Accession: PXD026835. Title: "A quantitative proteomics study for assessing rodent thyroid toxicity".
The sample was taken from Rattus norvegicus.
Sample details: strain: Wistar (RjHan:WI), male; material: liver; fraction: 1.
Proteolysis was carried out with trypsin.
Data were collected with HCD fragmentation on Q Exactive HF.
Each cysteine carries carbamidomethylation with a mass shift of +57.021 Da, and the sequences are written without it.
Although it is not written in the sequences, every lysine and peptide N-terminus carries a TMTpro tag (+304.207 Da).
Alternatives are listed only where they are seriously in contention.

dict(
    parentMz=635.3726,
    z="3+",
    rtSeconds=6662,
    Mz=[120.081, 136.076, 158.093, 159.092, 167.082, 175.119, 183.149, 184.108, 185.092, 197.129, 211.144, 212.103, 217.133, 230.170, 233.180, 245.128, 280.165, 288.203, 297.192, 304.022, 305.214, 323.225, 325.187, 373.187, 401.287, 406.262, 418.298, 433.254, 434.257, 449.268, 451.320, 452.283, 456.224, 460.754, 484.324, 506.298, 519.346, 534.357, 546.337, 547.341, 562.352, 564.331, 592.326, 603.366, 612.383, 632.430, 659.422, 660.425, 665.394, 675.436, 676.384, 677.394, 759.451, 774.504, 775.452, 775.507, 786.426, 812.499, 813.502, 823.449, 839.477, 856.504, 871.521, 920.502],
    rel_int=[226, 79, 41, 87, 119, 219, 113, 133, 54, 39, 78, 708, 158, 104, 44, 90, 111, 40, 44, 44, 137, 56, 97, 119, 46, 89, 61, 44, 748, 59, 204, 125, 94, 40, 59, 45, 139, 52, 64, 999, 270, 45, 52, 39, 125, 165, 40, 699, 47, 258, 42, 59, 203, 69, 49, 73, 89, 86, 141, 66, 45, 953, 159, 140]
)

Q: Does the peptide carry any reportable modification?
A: Yes, as follows: oxidation on M10.

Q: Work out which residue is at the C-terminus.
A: Arginine, written R.

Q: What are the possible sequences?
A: ELIPNIPFQM(ox)LLR
How sure: very strong

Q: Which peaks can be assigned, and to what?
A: 120.081 immonium F; 158.093 y1-NH3; 175.119 y1; 288.203 y2; 305.214 cleaved tag; 325.187 internal-IPN; 373.187 internal-PFQ; 401.287 y3; 406.262 a1; 434.257 b1; 460.754 y7++; 484.324 y4-CH4SO; 519.346 a2; 547.341 b2; 612.383 y5-CH4SO; 632.430 a3; 660.425 b3; 676.384 y5; 759.451 y6-CH4SO; 823.449 y6; 856.504 y7-CH4SO; 871.521 b5; 920.502 y7